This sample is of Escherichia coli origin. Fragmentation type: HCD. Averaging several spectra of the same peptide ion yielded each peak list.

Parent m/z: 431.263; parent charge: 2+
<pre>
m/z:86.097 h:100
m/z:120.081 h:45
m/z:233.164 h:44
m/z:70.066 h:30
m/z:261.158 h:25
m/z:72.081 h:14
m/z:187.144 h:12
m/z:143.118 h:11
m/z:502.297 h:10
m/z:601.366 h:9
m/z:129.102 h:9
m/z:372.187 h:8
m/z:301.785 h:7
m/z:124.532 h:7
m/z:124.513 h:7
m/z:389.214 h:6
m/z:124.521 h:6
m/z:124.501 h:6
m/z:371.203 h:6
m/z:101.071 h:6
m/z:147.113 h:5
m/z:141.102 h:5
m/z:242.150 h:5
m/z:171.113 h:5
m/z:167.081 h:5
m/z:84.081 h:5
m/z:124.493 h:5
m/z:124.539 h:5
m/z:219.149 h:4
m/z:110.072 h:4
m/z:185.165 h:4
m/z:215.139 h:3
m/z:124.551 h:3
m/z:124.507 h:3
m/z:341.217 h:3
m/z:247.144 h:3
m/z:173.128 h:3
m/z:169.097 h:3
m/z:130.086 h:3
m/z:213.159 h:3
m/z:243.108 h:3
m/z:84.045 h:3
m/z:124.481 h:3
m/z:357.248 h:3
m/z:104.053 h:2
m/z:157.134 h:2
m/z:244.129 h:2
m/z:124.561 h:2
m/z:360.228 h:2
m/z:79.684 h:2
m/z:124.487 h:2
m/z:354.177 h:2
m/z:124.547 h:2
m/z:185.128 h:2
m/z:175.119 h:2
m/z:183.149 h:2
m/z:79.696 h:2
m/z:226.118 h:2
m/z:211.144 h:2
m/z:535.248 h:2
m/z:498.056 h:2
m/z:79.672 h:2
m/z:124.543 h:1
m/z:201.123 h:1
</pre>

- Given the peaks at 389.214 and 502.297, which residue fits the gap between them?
  That is a gap of 113.083, so it matches leucine or isoleucine (L/I) (residue mass 113.084).

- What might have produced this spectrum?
  - LFVLQNK [98%]

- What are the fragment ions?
  86.097 [imm L/I]; 120.081 [imm F]; 233.164 [a(2)]; 261.158 [b(2)]; 72.081 [imm V]; 502.297 [y(4)]; 601.366 [b(5)]; 129.102 [y(1)-18]; 372.187 [y(3)-17]; 389.214 [y(3)]; 371.203 [y(3)-18]; 101.071 [imm Q]; 147.113 [y(1)]; 242.150 [int. LQ]; 84.081 [imm K-17]; 219.149 [int. FV-28]; 185.165 [int. VL-28]; 341.217 [int. VLQ]; 247.144 [int. FV]; 130.086 [y(1)-17]; 213.159 [int. VL]; 243.108 [int. QN]; 84.045 [imm Q-17]; 244.129 [y(2)-17]; 360.228 [b(3)]

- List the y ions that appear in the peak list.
  y1, y3 and y4.

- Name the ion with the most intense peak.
  The peak at m/z 86.097 is the ion imm L/I, which here means the immonium ion of leucine or isoleucine.